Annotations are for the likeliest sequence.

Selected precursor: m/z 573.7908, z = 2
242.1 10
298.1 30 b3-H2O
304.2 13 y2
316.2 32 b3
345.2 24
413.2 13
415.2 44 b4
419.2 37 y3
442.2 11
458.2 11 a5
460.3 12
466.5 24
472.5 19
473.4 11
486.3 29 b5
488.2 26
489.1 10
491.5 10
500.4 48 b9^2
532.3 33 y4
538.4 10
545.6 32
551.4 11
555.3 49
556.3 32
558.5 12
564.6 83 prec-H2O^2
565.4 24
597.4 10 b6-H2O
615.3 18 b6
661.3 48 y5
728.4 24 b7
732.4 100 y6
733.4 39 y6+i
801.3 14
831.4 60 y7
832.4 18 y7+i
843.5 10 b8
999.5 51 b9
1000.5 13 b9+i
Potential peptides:
  DSIVAELDRE	confident
Mods: none
Precursor error: +9.2 ppm
Cleavages seen: 7 of 9
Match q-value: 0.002
Cleavage: one end was not made by the enzyme
Order taken from the database: D1-I3

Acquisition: Sample conditions: run type: standard; material: synthetic tryptic peptide pool. MS/MS on Orbitrap Fusion ETD, fragmentation by CID. Fragment m/z values are accurate only to about 0.5. These are synthetic peptides, not a digest.